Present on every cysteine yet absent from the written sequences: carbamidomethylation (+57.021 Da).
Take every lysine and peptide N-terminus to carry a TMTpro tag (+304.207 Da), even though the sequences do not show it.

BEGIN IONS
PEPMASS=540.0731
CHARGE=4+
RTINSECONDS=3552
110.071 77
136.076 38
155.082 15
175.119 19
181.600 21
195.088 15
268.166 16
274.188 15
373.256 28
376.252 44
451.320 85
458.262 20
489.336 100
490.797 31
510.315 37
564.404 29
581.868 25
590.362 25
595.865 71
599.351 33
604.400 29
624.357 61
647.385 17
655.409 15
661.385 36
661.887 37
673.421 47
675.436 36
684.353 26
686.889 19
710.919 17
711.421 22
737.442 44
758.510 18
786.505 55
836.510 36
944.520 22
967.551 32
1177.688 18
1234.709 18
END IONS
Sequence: AIPSLHGPLMVLNHVVR
Reliability: very strong
Other contenders: none found
Modified residues: only the fixed ones | Chemical formula: C92[13C]7H166N26[15N]2O23S | Precursor error: +2.6 ppm | Explained intensity: 68% | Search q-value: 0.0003 | Source protein: Ran GTPase-activating protein 1 (Rangap1, P46061) | Position in protein: 533-549 | Neutral mass: 2156.263 Da | Stretches of unproven order: P3-S4, P8-L9
Marked peaks: 110.071 Imm-H, 155.082 int. GP, 175.119 y1, 195.088 int. HG, 268.166 int. GPL, 274.188 y2, 373.256 y3, 376.252 b1, 489.336 b2, 490.797 b7 2+, 510.315 y4, 595.865 b9 2+, 624.357 y5, 655.409 b4-H2O, 661.385 b10 2+, 661.887 b10 2+ isotope, 673.421 b4, 710.919 b11 2+, 711.421 b11 2+ isotope, 737.442 y6, 758.510 a5, 786.505 b5, 836.510 y7, 967.551 y8, 1177.688 y10, 1234.709 y11

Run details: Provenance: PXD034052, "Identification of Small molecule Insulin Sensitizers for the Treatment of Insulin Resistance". Source organism: Mus musculus. Conditions of this sample: multiplex: pooled TMTpro-16plex channels of mixed experimental conditions. Digestion of the proteins employed trypsin. Instrument: Orbitrap Eclipse, HCD.